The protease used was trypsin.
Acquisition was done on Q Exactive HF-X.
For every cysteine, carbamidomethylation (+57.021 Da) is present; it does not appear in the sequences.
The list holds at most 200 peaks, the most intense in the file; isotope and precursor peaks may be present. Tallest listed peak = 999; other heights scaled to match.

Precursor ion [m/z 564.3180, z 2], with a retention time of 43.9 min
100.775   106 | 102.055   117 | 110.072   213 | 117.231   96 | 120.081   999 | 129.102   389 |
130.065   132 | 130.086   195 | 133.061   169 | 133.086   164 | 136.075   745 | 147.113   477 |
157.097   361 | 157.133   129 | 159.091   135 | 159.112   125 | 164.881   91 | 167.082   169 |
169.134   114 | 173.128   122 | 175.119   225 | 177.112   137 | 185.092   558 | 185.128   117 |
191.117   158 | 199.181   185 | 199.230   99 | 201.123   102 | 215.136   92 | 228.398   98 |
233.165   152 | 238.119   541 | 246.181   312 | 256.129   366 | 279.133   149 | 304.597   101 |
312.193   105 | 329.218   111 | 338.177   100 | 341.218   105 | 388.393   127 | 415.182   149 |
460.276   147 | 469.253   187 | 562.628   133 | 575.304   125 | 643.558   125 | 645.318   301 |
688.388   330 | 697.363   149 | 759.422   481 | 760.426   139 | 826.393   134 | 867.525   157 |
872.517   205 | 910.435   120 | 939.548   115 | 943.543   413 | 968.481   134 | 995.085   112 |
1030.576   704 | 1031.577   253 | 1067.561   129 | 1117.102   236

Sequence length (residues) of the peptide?
Residue count: 11.

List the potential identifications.
  PSALALDDVVK: 0.99

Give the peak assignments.
129.102 = y1-H2O | 130.086 = y1-NH3 | 147.113 = y1 | 157.097 = a2 | 167.082 = b2-H2O | 185.092 = b2 | 238.119 = b3-H2O | 246.181 = y2 | 256.129 = b3 | 415.182 = int. ALDD | 460.276 = y4 | 575.304 = y5 | 688.388 = y6 | 759.422 = y7 | 760.426 = y7 isotope | 943.543 = y9 | 1030.576 = y10 | 1031.577 = y10 isotope

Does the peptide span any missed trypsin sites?
Count: 0.